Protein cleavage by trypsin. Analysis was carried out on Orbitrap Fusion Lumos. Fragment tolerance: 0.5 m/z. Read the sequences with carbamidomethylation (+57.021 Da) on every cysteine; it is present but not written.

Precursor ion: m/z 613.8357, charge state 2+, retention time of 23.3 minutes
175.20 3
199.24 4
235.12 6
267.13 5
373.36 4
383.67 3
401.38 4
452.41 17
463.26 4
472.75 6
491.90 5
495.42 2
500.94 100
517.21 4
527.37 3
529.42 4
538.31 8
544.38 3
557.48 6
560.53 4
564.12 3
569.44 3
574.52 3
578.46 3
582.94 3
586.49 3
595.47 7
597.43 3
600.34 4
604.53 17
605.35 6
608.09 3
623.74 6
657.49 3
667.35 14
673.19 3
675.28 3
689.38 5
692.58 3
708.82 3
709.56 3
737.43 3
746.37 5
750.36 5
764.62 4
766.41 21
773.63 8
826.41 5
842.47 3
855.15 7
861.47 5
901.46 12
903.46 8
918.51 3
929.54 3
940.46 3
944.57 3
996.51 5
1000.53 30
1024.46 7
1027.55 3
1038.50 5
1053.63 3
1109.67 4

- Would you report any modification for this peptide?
  The answer is no.

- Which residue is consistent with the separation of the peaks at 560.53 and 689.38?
  The gap amounts to 128.85; the matching residue is glutamate (E) at residue mass 129.04.

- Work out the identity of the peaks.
  175.20 is y1; 401.38 is y3; 538.31 is y4; 667.35 is y5; 766.41 is y6; 903.46 is y7; 452.41 is y7 2+; 1000.53 is y8; 500.94 is y8 2+; 560.53 is b5; 689.38 is b6; 826.41 is b7; 199.24 is a2; 604.53 is p-H2O 2+

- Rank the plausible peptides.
  LLPHVEHPER [0.99]

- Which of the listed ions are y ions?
  y1, y3, y4, y5, y6, y7 and y8.

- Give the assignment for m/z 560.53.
  m/z 560.53, ion b5, the first 5 residues (LLPHV), charge 1+.

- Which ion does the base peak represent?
  Assignment for m/z 500.94: y8 2+, i.e. the last 8 residues (PHVEHPER), charge 2+.